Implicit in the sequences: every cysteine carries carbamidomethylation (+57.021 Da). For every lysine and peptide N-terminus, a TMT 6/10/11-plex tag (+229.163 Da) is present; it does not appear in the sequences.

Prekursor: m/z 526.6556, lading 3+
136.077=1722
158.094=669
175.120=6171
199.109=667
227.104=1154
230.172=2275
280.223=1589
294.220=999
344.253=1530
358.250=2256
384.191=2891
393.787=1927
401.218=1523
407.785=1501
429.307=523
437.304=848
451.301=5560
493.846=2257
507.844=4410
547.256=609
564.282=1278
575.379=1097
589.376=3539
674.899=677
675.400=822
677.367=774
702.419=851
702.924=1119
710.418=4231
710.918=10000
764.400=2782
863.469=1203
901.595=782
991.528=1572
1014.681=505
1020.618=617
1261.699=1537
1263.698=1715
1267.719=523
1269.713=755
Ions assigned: 175.120 y1 +R, 401.218 y3 +PE, 564.282 y4 +Y, 677.367 y5 +I, 764.400 y6 +S, 863.469 y7 +V, 991.528 y8 +Q, 294.220 b1^2+ +K, 358.250 b2^2+ +Q, 407.785 b3^2+ +V, 901.595 b4 +S, 451.301 b4^2+, 1014.681 b5 +I, 507.844 b5^2+, 589.376 b6^2+ +Y, 702.419 b8^2+ +PE, 158.094 y1-17, 384.191 y3-17, 547.256 y4-17, 199.109 internal-PE-28, 227.104 internal-PE, 136.077 immonium Y, 230.172 cleaved tag, 702.924 b8^2+ 13C
Likeliest peptide: KQVSIYPER
Estimated confidence: 0.99
Modifications: only the fixed ones
Elemental formula: C66[13C]8H122N16[15N]2O19
Precursor mass error: +6.8 ppm
Bonds covered: 7 of 8
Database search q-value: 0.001
Protein's organism: Desulfitobacterium hafniense
Neutral mass: 1576.945 Da
Residues the ladder does not order: P7-E8

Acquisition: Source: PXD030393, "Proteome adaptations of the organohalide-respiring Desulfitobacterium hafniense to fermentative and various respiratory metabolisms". This one is from Desulfitobacterium hafniense DCB-2. The sample: strain: DCB-2; material: cells; extract: OFF-Gel peptide fraction; fraction: 11. Digestion: trypsin. The instrument was Orbitrap Fusion Lumos, and the fragmentation method was HCD.